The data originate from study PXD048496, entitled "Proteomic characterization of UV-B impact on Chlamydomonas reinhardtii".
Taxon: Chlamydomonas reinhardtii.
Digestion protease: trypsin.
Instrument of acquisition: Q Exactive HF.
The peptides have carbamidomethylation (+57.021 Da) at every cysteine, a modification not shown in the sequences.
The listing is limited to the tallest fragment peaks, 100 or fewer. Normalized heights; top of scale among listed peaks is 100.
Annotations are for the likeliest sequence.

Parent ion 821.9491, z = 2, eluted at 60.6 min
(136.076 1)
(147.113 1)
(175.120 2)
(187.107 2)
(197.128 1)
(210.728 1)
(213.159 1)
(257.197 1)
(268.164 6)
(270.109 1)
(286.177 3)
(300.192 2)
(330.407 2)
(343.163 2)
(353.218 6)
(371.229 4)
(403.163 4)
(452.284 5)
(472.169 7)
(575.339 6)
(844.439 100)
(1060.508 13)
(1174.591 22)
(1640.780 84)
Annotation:
844.44 → y8
1060.51 → y10
472.17 → internal-PGDSD
268.16 → b3-H2O
575.34 → y5
452.28 → b5-H2O
371.23 → internal-SVLA
286.18 → b3
300.19 → internal-SVL
187.11 → b2
213.16 → internal-VL
270.11 → internal-DPG
147.11 → y1
Possible sequences:
  VSVLAITDPGDSDIIK - 0.90
Theoretical neutral mass: 1641.8825 Da
Error: +0.7 ppm
Intensity explained: 54%
Cleavages seen: 6 of 15
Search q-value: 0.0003
Source protein: Ribosomal protein eL8/eL30/eS12/Gadd45 domain-containing protein (CHLRE_10g420750v5, A8ICT1)
Position in protein: 92-107
Protein's organism: Chlamydomonas reinhardtii
Measured neutral mass: 1641.884 Da